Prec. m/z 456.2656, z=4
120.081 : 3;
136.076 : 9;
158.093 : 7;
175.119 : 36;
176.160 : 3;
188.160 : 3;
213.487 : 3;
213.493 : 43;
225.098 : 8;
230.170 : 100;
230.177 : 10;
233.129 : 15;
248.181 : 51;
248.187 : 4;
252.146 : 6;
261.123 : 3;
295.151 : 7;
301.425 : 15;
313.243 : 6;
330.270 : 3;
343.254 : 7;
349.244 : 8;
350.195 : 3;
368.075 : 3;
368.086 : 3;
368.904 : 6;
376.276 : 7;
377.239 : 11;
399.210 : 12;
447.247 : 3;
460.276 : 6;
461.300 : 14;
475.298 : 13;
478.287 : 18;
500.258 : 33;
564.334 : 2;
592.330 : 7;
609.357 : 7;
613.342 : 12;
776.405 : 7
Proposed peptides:
1. (tmt)-FTNK(tmt)PYLTSHR: 0.99
Chemical formula: C78[13C]8H134N20[15N]2O21
Precursor error: +1.6 ppm
Explained intensity: 57%
Cleavages seen: 9 of 10
Protein: DNA-binding protein REPIN1 (Repin1, Q5U4E2)
Taxon: Mus musculus
Observed mass: 1821.033 Da
Interpreted peaks: imm(F) 120.081, imm(Y) 136.076, y1-NH3 158.093, y1 175.119, tag ion 230.170, y2-NH3 295.151, a1 349.244, b1 377.239, y3 399.210, b2-H2O 460.276, b4(2+) 475.298, b2 478.287, y4 500.258, a3 564.334, b3 592.330, y5 613.342, y6 776.405

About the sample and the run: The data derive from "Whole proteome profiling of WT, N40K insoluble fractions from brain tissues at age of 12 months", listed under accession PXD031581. Origin (species): Mus musculus. Conditions of this sample: run type: fraction series; material: hippocampus; time: 12 months of age; extract: RIPA-insoluble fraction (8 M urea, 2% SDS); tmt mix: wild type and N40K transgenic; fraction: 36. Digested with trypsin. Instrument: Q Exactive HF, HCD.